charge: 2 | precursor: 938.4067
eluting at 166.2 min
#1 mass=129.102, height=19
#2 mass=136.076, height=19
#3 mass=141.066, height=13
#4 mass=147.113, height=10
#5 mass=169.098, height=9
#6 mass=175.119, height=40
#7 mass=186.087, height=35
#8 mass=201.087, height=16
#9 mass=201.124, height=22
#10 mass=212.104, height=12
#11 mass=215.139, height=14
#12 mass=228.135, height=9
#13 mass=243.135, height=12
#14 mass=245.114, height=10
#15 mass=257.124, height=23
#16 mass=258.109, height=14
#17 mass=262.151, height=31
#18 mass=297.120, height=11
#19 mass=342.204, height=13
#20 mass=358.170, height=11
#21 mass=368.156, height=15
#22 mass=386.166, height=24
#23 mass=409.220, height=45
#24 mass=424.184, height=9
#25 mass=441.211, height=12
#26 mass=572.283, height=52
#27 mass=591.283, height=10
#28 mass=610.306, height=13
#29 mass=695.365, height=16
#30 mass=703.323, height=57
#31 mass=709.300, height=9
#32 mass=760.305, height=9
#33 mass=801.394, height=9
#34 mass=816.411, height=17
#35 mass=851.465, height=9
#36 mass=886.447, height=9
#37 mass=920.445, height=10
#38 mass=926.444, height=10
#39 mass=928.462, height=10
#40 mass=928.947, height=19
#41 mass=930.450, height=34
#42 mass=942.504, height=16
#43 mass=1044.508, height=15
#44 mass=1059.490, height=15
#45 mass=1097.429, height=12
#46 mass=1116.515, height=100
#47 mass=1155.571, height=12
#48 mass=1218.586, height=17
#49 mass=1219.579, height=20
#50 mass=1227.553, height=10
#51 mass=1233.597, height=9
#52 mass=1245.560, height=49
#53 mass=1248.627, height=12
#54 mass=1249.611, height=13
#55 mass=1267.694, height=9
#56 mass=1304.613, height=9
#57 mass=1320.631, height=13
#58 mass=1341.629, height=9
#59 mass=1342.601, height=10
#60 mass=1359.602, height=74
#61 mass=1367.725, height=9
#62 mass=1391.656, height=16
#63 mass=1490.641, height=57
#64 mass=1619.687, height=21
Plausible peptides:
1. GGAAEMNEGENLM(+15.99)YFAR (99%)
Measured neutral mass: 1874.799 Da; Specificity: one end was not made by the enzyme
Assigned peaks: 136.076 = imm Y, 175.119 = y1, 186.087 = b3, 201.087 = int(AE), 228.135 = int(NL), 257.124 = b4, 358.170 = a5, 368.156 = b5-H2O, 386.166 = b5, 703.323 = y5, 816.411 = y6, 930.450 = y7, 1059.490 = y8, 1116.515 = y9, 1227.553 = y10-H2O, 1245.560 = y10, 1359.602 = y11, 1490.641 = y12, 1619.687 = y13

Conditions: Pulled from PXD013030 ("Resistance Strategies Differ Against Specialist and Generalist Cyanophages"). Sample conditions: organism: Synechococcus; treatment: cyanophage infection. Digested with trypsin. Peptides were fragmented with HCD and the spectra were recorded on Q Exactive.